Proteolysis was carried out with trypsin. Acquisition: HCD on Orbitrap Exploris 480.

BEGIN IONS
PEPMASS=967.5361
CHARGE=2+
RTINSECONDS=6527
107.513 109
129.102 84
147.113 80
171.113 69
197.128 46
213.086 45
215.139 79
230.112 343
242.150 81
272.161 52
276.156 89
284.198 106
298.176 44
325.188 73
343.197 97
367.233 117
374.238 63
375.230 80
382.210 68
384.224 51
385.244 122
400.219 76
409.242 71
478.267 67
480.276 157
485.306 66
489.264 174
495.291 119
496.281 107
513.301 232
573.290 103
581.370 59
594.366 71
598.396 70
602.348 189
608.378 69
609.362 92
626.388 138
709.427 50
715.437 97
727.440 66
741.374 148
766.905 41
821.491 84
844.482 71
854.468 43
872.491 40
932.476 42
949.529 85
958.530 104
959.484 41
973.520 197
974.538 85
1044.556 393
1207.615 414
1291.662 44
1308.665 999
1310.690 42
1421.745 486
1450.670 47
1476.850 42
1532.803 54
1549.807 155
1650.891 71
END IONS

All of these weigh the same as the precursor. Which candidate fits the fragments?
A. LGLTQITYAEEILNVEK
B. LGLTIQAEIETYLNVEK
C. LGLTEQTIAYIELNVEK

A: LGLTQITYAEEILNVEK.

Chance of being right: 90%
Annotated peaks: 129.102 y1-18; 147.113 y1; 171.113 b2; 197.128 internal-LT-18; 215.139 internal-LT; 230.112 internal-TQ; 242.150 internal-QI; 272.161 internal-GLT; 276.156 y2; 284.198 b3; 325.188 internal-LTQ-18; 343.197 internal-LTQ; 367.233 b4-18; 375.230 y3; 385.244 b4; 400.219 internal-GLTQ; 478.267 y8-18^2; 485.306 a5; 489.264 y4; 495.291 b5-18; 496.281 b5-17; 513.301 b5; 598.396 a6; 602.348 y5; 608.378 b6-18; 609.362 b6-17; 626.388 b6; 709.427 b7-18; 715.437 y6; 727.440 b7; 766.905 y13-17^2; 844.482 y7; 872.491 b8-18; 958.530 prec-18^2; 973.520 y8; 1044.556 y9; 1207.615 y10; 1291.662 y11-17; 1308.665 y11; 1421.745 y12; 1532.803 y13-17; 1549.807 y13; 1650.891 y14